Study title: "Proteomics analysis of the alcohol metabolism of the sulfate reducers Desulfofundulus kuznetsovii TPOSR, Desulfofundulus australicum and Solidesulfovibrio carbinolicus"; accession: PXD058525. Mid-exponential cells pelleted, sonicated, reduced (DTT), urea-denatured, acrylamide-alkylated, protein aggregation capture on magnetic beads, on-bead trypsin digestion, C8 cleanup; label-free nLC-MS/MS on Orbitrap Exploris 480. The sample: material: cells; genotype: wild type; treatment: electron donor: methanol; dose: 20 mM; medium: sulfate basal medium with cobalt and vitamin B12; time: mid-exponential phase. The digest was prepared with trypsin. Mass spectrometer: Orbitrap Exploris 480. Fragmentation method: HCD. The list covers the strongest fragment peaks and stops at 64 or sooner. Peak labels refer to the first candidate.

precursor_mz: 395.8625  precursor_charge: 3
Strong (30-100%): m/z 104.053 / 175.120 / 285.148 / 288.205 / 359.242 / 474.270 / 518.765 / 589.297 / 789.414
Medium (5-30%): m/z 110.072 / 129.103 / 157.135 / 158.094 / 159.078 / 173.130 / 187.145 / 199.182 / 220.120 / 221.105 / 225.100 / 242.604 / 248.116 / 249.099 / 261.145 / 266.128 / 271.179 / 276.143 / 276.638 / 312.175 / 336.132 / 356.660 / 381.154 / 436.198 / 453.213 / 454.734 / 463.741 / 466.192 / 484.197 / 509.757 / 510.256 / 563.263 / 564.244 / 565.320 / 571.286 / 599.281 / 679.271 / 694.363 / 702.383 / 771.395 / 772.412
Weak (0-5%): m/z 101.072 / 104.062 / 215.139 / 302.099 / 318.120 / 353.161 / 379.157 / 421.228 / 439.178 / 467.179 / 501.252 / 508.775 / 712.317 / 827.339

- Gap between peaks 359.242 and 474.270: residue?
  Gap of 115.028 observed, consistent with residue mass 115.027 for aspartate (D).

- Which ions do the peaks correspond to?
  589.297 -> y5, 104.053 -> immonium M, 474.270 -> y4, 359.242 -> y3, 789.414 -> y7, 175.120 -> y1, 288.205 -> y2, 518.765 -> y9-H2O++, 110.072 -> immonium H, 484.197 -> b4, 702.383 -> y6, 463.741 -> y8++, 225.100 -> HS internal, 266.128 -> QH internal, 242.604 -> b4++, 571.286 -> y5-H2O, 454.734 -> y8-H2O++, 466.192 -> b4-H2O, 158.094 -> y1-NH3, 453.213 -> HSLD internal, 271.179 -> y2-NH3, 356.660 -> b6++, 101.072 -> immonium Q, 712.317 -> b6, 302.099 -> DDA internal, 379.157 -> b3-H2O, 353.161 -> QHS internal, 827.339 -> b7

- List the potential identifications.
  MQHSLDDAIR
Reliability: very strong, 99%

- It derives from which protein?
  L-glutamate gamma-semialdehyde dehydrogenase (C3Y92_01280, A0A4V0YQD7, Solidesulfovibrio carbinolicus), residues 1 to 10.